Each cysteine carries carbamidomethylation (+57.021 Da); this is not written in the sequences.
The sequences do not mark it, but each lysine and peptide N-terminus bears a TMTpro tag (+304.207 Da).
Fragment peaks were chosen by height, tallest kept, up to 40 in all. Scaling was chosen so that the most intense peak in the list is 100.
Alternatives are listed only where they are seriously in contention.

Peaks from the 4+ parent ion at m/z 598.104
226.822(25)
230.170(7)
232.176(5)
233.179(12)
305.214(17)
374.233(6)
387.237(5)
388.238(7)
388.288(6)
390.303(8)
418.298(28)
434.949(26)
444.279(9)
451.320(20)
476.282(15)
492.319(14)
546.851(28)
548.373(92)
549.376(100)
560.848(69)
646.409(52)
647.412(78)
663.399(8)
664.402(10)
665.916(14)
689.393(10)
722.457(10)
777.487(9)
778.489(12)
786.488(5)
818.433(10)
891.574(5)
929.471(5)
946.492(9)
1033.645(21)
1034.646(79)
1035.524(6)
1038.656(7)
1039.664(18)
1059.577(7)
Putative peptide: LVVRPNHPLLQENVTLSR
Conf.: 0.90
Bonds covered: 8 of 17 | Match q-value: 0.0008
Explained peaks:
226.822(25) (unknown)
230.170(7) (unknown)
232.176(5) (unknown)
233.179(12) (unknown)
305.214(17) (whole tag)
374.233(6) (b7(3+))
387.237(5) (unknown)
388.238(7) (unknown)
388.288(6) (unknown)
390.303(8) (a1)
418.298(28) (b1)
434.949(26) (unknown)
444.279(9) (b9(3+))
451.320(20) (unknown)
476.282(15) (y4)
492.319(14) (b6(2+))
546.851(28) (unknown)
548.373(92) (unknown)
549.376(100) (unknown)
560.848(69) (b7(2+))
646.409(52) (unknown)
647.412(78) (unknown)
663.399(8) (unknown)
664.402(10) (unknown)
665.916(14) (b9(2+))
689.393(10) (y6)
722.457(10) (b10(2+))
777.487(9) (b11-H2O(2+))
778.489(12) (unknown)
786.488(5) (b11(2+))
818.433(10) (y7)
891.574(5) (unknown)
929.471(5) (y8-NH3)
946.492(9) (y8)
1033.645(21) (unknown)
1034.646(79) (unknown)
1035.524(6) (unknown)
1038.656(7) (unknown)
1039.664(18) (unknown)
1059.577(7) (y9)

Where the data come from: Cleavage enzyme: trypsin. Acquisition was done on Orbitrap Fusion Lumos.